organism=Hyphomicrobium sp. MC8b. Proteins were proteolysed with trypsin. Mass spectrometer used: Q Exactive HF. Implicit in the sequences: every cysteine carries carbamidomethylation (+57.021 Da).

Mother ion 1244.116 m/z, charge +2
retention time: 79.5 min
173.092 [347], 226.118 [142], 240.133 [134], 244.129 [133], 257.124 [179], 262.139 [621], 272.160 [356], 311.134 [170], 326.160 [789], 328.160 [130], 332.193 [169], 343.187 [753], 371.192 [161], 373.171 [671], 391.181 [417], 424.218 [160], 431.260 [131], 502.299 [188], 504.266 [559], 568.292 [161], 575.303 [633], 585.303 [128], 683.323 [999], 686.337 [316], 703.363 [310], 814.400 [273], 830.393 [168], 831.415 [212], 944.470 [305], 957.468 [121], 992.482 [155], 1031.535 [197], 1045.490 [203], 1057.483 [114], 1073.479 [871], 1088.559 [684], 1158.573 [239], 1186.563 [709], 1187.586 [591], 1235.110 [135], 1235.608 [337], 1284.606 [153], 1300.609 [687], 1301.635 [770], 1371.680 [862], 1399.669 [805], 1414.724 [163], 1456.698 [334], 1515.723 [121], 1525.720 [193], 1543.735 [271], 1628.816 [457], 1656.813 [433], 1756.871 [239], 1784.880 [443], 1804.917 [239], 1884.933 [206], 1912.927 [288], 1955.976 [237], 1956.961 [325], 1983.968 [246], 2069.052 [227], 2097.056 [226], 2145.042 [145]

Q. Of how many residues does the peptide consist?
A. Residues: 21.

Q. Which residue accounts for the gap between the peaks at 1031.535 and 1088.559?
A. Measured gap 57.024 versus residue mass 57.021: a match to glycine (G).

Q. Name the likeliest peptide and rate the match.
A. WRPQDFNEINVGTLQQAIDDK - 99%

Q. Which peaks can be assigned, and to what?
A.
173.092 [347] unassigned, 226.118 [142] int(PQ), 240.133 [134] unassigned, 244.129 [133] y2-18, 257.124 [179] int(QQ), 262.139 [621] y2, 272.160 [356] int(GTL), 311.134 [170] unassigned, 326.160 [789] b2-17, 328.160 [130] int(QQA), 332.193 [169] unassigned, 343.187 [753] b2, 371.192 [161] unassigned, 373.171 [671] unassigned, 391.181 [417] unassigned, 424.218 [160] unassigned, 431.260 [131] unassigned, 502.299 [188] unassigned, 504.266 [559] unassigned, 568.292 [161] b4, 575.303 [633] unassigned, 585.303 [128] unassigned, 683.323 [999] b5, 686.337 [316] unassigned, 703.363 [310] unassigned, 814.400 [273] unassigned, 830.393 [168] b6, 831.415 [212] unassigned, 944.470 [305] unassigned, 957.468 [121] unassigned, 992.482 [155] unassigned, 1031.535 [197] y9, 1045.490 [203] a8, 1057.483 [114] unassigned, 1073.479 [871] b8, 1088.559 [684] y10, 1158.573 [239] a9, 1186.563 [709] b9, 1187.586 [591] unassigned, 1235.110 [135] parent-18^2, 1235.608 [337] parent-17^2, 1284.606 [153] unassigned, 1300.609 [687] b10, 1301.635 [770] unassigned, 1371.680 [862] a11, 1399.669 [805] b11, 1414.724 [163] unassigned, 1456.698 [334] b12, 1515.723 [121] unassigned, 1525.720 [193] unassigned, 1543.735 [271] unassigned, 1628.816 [457] unassigned, 1656.813 [433] unassigned, 1756.871 [239] unassigned, 1784.880 [443] unassigned, 1804.917 [239] y16, 1884.933 [206] unassigned, 1912.927 [288] unassigned, 1955.976 [237] unassigned, 1956.961 [325] unassigned, 1983.968 [246] unassigned, 2069.052 [227] unassigned, 2097.056 [226] unassigned, 2145.042 [145] y19

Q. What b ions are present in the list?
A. b2, b4, b5, b6, b8, b9, b10, b11 and b12.